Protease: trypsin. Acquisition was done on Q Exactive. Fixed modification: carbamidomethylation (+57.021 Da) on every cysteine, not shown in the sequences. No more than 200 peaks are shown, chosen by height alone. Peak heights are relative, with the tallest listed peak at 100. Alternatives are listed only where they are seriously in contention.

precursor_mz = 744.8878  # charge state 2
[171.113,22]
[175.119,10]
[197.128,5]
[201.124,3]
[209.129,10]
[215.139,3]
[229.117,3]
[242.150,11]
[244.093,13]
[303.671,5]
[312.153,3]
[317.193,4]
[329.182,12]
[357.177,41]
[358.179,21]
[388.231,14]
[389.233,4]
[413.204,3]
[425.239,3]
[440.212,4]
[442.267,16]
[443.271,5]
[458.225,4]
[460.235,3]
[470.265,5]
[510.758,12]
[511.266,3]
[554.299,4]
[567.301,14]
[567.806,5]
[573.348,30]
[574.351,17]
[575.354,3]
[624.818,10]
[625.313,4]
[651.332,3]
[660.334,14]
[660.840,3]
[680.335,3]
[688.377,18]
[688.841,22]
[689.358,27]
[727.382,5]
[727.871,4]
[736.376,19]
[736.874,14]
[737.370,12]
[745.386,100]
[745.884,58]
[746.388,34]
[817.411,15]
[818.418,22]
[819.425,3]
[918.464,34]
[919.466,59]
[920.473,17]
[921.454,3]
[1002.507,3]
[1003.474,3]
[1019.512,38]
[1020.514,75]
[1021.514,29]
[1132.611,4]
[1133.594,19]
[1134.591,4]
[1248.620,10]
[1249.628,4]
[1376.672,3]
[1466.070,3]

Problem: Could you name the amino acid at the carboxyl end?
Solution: Arginine, written R.

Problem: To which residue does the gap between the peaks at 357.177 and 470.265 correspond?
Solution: The residue matching the gap of 113.088 is leucine or isoleucine (L/I), residue mass 113.084.

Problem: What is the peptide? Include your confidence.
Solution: LGADLTTEDGKAAAR - very strong, 99%

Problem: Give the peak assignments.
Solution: 175.12 y1 +R; 317.19 y3 +AA; 388.23 y4 +A; 573.35 y6 +GK; 688.38 y7 +D; 817.41 y8 +E; 918.46 y9 +T; 1019.51 y10 +T; 171.11 b2 +LG; 242.15 b3 +A; 357.18 b4 +D; 470.27 b5 +L; 329.18 a4; 442.27 a5; 736.38 precursor-NH3 2+; 244.09 GAD internal; 358.18 b4 13C; 389.23 y4 13C; 443.27 a5 13C; 574.35 y6 13C; 575.35 y6 13C2; 736.87 precursor-NH3 2+ 13C; 737.37 precursor-NH3 2+ 13C2

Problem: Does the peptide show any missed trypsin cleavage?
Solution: After K11; 1 in total.